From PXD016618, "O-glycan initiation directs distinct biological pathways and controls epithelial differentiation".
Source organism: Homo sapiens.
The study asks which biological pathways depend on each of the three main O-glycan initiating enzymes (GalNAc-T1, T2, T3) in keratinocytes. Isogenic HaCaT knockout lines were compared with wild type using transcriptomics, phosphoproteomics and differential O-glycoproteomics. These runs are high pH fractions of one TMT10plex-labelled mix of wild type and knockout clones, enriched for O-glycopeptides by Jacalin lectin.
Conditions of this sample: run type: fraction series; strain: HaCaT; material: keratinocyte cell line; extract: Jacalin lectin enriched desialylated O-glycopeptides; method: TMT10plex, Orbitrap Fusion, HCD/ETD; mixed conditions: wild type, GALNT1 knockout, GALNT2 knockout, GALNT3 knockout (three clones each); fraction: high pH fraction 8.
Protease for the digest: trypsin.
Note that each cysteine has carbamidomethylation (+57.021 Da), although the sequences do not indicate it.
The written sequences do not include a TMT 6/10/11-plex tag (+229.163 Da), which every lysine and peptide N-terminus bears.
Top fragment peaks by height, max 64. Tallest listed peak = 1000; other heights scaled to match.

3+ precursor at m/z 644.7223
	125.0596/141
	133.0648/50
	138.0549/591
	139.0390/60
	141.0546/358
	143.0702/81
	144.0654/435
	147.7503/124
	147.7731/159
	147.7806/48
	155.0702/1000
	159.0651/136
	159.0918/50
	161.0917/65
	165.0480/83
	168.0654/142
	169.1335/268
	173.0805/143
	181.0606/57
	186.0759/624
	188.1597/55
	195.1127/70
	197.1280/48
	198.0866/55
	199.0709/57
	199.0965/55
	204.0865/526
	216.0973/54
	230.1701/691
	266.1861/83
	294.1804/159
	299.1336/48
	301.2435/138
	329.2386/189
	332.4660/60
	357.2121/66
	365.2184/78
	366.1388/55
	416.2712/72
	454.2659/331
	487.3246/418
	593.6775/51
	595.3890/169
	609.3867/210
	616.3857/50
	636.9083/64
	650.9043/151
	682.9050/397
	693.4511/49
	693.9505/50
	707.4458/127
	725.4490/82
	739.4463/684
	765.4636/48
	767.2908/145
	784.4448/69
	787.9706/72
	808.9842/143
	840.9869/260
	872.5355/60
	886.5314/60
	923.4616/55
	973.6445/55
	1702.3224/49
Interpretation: VSKISLVDLAGSER
Assignment confidence: high, 90%
Elemental formula: C79[13C]8H152N20[15N]2O26
Calculated mass: 1931.1457 Da
Error: -0.3 ppm
Cleavages seen: 4 of 13
Fragment matches: {"intact tag": 230.1701, "b5^2": 487.3246, "b1": 329.2386, "a1": 301.2435, "b9^2": 707.4458, "b2": 416.2712, "b5": 973.6445, "y4-NH3^2": 216.0973}